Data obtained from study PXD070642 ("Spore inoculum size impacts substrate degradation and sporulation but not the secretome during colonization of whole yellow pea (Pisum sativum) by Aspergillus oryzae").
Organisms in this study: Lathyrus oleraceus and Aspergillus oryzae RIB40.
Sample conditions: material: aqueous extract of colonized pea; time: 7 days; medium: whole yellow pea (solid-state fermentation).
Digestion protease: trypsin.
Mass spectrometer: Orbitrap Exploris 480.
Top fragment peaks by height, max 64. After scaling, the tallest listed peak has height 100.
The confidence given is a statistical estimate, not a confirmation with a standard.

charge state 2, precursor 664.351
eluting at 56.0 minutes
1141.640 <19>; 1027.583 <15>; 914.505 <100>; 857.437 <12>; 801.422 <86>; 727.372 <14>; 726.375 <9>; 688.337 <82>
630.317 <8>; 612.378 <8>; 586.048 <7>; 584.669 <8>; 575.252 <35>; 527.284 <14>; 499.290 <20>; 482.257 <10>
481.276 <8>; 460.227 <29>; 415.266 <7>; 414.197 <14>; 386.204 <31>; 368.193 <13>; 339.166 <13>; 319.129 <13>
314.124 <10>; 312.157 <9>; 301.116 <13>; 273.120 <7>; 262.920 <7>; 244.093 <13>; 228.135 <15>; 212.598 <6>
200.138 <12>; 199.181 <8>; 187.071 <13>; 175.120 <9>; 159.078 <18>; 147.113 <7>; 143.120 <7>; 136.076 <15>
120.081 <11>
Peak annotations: a2 = 159.078; y1 = 175.120; b2 = 187.071; int(GGI) = 228.135; b3 = 244.093; a4 = 273.120; b4 = 301.116; a5 = 386.204; b5 = 414.197; y4 = 460.227; a6 = 499.290; b6 = 527.284; y5 = 575.252; y6 = 688.337; y7 = 801.422; y8 = 914.505; y9 = 1027.583; y11 = 1141.640
Best match: GEGGILLLDNGNR
Confidence in the match: very strong, 99%
Chemical formula: C55H94N18O20
Theoretical neutral mass: 1326.6892 Da
Explained intensity: 71%
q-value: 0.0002
Protein's organism: Aspergillus oryzae
Measured neutral mass: 1326.687 Da
Order not shown by the fragments: G1-E2, N10-N12